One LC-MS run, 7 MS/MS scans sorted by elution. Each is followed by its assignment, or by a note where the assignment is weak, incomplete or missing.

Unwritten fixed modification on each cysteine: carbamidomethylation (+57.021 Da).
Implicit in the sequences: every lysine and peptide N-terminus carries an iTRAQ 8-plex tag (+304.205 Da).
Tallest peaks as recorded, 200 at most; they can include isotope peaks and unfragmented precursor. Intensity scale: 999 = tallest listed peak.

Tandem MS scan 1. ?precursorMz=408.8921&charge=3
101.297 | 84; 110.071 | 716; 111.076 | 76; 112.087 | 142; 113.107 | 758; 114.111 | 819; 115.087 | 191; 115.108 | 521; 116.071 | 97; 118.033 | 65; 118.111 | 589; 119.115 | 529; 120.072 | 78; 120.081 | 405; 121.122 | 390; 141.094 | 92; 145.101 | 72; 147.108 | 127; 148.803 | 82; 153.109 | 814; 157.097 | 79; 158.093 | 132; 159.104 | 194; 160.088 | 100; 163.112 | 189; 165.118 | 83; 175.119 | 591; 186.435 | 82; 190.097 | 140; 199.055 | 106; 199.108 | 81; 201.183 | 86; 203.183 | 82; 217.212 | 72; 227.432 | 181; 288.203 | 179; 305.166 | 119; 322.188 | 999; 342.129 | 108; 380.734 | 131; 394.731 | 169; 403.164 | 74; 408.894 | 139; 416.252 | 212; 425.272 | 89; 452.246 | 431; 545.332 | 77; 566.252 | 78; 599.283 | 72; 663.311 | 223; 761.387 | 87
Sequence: TRPEDFR [90%]
Monoisotopic mass: 1223.6565 Da | Bonds covered: 5 of 6
Peak labels: 112.09 -> imm R-NH3, 113.11 -> tag reporter, 114.11 -> tag reporter, 115.11 -> tag reporter, 118.11 -> tag reporter, 119.12 -> tag reporter, 121.12 -> tag reporter, 158.09 -> y1-NH3, 175.12 -> y1, 322.19 -> y2, 342.13 -> PED internal, 394.73 -> b4²⁺, 408.89 -> p³⁺, 452.25 -> b5²⁺, 545.33 -> b2-NH3, 566.25 -> y4, 663.31 -> y5

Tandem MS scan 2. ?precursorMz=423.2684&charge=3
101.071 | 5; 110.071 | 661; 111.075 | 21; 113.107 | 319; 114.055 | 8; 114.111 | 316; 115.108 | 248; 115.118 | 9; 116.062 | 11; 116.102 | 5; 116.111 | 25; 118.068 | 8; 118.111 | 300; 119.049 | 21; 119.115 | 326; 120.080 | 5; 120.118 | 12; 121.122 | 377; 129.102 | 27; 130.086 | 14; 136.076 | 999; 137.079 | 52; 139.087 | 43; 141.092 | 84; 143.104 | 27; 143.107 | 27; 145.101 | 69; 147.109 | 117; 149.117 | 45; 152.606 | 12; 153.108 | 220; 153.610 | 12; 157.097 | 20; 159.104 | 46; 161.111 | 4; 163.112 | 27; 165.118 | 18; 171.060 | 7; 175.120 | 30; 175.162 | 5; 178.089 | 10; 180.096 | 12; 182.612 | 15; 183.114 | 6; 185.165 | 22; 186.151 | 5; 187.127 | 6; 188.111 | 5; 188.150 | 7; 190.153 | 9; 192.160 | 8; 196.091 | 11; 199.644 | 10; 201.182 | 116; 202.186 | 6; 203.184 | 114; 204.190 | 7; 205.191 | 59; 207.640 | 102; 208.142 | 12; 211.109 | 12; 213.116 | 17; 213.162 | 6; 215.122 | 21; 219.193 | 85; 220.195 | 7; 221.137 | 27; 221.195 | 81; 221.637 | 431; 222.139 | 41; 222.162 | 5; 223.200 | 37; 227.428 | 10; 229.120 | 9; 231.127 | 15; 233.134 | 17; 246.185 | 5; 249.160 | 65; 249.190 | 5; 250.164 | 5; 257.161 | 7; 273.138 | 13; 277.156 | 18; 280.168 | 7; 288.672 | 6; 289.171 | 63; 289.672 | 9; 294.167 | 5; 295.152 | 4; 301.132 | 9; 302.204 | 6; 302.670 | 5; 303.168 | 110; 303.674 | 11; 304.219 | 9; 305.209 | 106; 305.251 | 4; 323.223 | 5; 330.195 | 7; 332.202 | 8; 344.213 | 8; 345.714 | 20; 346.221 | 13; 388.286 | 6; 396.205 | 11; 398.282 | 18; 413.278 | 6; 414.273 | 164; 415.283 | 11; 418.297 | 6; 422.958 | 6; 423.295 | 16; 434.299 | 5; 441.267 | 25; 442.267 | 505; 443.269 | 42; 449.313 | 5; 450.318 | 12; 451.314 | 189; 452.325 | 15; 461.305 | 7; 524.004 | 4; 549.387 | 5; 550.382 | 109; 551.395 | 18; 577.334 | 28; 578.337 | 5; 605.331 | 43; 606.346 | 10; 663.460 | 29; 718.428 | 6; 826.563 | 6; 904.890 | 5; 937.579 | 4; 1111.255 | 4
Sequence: unidentified

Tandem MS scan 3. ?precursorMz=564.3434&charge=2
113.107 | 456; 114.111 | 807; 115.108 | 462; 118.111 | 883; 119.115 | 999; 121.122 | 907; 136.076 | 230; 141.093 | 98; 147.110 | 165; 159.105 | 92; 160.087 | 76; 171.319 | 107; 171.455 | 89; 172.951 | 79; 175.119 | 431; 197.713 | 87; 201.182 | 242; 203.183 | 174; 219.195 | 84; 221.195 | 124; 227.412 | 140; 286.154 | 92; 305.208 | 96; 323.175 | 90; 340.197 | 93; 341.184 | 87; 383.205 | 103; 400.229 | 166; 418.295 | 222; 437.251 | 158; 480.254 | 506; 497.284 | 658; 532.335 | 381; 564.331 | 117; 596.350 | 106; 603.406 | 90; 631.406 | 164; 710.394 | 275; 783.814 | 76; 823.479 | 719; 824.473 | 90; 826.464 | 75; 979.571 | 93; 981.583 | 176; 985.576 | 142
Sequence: INVPPQR [75%] or other [25%]
Peak labels: 113.11 -> tag reporter, 114.11 -> tag reporter, 115.11 -> tag reporter, 118.11 -> tag reporter, 119.12 -> tag reporter, 121.12 -> tag reporter, 175.12 -> y1, 383.21 -> y3-NH3, 400.23 -> y3, 418.30 -> b1, 480.25 -> y4-NH3, 497.28 -> y4, 532.34 -> b2, 596.35 -> y5, 603.41 -> a3, 631.41 -> b3, 710.39 -> y6

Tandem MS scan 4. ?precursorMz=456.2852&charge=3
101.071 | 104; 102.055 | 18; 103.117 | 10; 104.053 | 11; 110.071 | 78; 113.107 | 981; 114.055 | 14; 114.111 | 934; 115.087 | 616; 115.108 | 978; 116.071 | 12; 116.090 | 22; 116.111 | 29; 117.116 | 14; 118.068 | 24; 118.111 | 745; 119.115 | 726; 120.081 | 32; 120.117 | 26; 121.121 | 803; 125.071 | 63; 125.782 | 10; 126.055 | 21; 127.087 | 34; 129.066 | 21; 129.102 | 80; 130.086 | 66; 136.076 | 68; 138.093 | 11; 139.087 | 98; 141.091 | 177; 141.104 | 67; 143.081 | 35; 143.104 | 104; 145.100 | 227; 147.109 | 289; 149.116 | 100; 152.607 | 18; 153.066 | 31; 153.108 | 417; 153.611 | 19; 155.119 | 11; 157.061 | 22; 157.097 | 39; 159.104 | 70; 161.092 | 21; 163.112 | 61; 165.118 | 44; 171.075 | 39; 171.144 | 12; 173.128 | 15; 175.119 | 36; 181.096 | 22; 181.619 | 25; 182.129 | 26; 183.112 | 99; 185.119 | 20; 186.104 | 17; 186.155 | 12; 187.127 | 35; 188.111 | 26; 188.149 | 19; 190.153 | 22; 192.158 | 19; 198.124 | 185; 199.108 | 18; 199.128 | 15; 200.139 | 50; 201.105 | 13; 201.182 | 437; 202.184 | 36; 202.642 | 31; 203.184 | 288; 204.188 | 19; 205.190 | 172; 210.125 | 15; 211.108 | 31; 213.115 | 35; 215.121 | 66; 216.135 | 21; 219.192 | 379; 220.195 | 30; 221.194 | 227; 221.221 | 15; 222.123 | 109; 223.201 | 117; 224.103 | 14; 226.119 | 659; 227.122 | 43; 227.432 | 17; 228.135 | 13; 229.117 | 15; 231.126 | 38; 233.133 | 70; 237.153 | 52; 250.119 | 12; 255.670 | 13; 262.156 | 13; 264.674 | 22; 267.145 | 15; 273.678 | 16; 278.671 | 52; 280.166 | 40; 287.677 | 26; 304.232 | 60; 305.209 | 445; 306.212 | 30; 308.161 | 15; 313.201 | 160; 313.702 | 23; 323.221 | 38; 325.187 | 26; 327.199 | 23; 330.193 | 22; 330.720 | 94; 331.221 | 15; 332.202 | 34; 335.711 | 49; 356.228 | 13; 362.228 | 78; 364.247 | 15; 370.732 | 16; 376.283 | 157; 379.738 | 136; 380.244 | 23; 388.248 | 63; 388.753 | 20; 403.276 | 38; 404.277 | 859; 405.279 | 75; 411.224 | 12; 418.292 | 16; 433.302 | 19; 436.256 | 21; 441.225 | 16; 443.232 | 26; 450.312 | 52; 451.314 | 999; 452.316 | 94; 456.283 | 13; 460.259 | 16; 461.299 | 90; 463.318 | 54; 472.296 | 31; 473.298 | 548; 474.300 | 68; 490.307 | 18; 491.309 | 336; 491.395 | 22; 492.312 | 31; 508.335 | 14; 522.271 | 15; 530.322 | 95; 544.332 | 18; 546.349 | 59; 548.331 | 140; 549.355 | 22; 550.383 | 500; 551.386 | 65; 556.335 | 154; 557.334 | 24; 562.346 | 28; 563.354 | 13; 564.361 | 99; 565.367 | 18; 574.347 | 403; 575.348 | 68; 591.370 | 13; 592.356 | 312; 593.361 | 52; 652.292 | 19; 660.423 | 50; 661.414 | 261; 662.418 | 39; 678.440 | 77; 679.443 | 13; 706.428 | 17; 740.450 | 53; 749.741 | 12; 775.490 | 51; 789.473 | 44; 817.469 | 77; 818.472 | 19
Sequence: VSTPQVK [95%]
Monoisotopic mass: 1365.8441 Da | Bonds covered: 6 of 6
Peak labels: 101.07 -> imm Q, 113.11 -> tag reporter, 114.11 -> tag reporter, 115.11 -> tag reporter, 116.11 -> tag reporter, 117.12 -> tag reporter, 118.11 -> tag reporter, 119.12 -> tag reporter, 120.12 -> tag reporter, 121.12 -> tag reporter, 305.21 -> cleaved tag, 306.21 -> cleaved tag iso1, 325.19 -> PQV internal, 376.28 -> a1, 379.74 -> y4-NH3²⁺, 388.25 -> y4²⁺, 388.75 -> y4²⁺ iso1, 404.28 -> b1, 405.28 -> b1 iso1, 433.30 -> y1-H2O, 451.31 -> y1, 452.32 -> y1 iso1, 456.28 -> p³⁺, 463.32 -> a2, 473.30 -> b2-H2O, 474.30 -> b2-H2O iso1, 491.31 -> b2, 492.31 -> b2 iso1, 550.38 -> y2, 551.39 -> y2 iso1, 564.36 -> a3, 565.37 -> a3 iso1, 574.35 -> b3-H2O, 575.35 -> b3-H2O iso1, 592.36 -> b3, 593.36 -> b3 iso1, 661.41 -> y3-NH3, 662.42 -> y3-NH3 iso1, 678.44 -> y3, 679.44 -> y3 iso1, 775.49 -> y4, 789.47 -> a5, 817.47 -> b5, 818.47 -> b5 iso1

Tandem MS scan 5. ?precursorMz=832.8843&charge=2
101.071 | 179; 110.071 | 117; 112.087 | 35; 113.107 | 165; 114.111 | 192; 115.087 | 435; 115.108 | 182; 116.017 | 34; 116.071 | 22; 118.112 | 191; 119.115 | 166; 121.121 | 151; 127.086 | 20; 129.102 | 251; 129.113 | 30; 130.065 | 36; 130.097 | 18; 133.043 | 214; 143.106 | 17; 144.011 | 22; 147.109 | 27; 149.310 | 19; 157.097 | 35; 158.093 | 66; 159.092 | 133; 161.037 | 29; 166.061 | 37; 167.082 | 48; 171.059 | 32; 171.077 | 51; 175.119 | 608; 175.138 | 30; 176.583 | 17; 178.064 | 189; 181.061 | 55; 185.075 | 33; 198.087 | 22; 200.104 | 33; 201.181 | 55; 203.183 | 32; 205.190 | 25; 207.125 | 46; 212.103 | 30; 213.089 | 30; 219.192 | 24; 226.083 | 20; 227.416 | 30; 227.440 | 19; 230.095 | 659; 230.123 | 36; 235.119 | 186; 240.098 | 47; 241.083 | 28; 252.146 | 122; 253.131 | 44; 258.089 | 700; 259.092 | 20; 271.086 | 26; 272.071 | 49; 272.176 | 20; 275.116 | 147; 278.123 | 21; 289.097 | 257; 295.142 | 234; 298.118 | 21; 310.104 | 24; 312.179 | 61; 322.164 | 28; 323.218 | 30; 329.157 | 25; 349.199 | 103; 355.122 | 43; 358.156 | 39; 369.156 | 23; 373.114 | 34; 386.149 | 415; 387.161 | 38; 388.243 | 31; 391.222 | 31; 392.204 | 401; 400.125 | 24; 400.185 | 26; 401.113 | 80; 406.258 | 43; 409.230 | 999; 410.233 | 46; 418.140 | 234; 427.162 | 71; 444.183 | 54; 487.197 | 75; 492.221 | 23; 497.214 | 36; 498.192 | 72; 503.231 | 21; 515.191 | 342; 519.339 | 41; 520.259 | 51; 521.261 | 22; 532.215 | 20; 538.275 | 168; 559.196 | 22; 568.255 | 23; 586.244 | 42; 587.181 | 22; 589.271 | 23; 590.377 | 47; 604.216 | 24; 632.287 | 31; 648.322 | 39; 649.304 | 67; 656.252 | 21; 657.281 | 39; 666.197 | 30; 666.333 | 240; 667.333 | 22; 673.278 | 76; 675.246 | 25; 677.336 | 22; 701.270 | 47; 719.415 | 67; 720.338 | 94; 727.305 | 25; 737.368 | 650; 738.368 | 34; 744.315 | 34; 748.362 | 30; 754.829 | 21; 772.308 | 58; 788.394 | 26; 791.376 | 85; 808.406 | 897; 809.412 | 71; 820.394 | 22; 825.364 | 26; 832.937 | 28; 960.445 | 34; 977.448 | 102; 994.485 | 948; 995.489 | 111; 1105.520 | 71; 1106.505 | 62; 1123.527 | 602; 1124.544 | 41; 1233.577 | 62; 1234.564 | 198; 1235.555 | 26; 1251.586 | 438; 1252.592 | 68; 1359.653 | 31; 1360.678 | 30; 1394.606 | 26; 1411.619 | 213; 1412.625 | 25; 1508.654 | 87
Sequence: unknown

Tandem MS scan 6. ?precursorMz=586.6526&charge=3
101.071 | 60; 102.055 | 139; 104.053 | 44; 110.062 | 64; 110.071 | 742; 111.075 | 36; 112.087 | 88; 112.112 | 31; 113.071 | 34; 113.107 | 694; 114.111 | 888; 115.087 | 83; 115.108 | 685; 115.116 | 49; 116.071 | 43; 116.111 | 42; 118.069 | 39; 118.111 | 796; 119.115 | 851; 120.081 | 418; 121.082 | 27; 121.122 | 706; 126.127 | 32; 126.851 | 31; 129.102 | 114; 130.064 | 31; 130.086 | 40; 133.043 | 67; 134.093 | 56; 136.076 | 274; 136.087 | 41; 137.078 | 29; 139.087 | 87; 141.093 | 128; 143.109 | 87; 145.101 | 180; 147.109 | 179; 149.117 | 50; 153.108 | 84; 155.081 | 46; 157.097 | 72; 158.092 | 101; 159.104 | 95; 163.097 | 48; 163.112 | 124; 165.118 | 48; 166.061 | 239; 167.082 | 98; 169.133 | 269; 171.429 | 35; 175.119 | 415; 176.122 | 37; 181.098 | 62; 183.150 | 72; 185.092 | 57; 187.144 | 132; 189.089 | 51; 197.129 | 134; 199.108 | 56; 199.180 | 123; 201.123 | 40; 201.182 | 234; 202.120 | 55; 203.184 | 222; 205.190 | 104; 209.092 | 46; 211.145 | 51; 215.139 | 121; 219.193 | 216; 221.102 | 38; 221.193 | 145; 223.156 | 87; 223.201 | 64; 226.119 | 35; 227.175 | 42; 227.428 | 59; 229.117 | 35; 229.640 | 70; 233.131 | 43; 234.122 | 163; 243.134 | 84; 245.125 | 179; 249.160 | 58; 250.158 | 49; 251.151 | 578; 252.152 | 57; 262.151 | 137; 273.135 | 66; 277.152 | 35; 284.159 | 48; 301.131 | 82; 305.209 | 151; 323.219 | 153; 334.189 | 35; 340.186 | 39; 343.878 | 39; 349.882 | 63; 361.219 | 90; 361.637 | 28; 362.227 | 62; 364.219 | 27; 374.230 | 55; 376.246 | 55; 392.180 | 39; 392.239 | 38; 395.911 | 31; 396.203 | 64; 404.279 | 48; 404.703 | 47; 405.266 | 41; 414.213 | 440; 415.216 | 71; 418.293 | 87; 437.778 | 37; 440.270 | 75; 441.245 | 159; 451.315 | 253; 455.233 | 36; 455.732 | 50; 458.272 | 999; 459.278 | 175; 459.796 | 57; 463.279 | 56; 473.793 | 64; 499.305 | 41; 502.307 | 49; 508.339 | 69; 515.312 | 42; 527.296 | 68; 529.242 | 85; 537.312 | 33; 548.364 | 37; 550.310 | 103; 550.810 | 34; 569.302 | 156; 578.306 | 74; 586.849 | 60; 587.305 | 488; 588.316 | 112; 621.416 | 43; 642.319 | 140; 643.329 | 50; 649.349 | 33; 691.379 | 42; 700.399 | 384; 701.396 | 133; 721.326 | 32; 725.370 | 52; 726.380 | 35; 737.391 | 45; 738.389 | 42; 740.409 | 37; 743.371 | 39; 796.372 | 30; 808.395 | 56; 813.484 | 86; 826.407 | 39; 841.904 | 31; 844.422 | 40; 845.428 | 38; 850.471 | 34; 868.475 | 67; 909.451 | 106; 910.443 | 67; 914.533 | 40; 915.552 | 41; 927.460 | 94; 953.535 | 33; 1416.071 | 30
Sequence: no peptide assigned

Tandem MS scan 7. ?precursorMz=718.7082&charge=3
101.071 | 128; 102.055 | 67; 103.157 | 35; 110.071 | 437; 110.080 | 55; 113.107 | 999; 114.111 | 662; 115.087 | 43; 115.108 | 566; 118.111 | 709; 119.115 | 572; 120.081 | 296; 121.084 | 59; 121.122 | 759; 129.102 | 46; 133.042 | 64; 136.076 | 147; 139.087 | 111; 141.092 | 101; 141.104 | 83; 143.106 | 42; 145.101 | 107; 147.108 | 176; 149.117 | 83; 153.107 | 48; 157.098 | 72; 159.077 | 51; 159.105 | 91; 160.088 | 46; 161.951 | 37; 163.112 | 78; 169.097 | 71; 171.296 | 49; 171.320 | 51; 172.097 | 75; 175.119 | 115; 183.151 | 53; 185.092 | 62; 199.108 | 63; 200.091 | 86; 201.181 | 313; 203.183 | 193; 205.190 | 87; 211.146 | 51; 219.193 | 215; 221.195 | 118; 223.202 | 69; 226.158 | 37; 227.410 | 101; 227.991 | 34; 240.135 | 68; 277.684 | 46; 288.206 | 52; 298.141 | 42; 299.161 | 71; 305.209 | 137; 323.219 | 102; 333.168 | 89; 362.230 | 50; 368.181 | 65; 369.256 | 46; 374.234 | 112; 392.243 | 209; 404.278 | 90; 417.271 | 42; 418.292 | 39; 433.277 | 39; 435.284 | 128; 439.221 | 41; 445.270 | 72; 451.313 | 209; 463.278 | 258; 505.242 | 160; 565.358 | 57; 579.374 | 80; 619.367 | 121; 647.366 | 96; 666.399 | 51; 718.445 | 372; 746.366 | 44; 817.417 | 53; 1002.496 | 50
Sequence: unknown

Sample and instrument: Derived from Capra hircus. Conditions of this sample: strain: Anhui white goat; material: ovary; itraq mix: prepubertal and pubertal ovaries. Enzymatic digestion was performed using trypsin. Spectrometer: Q Exactive HF.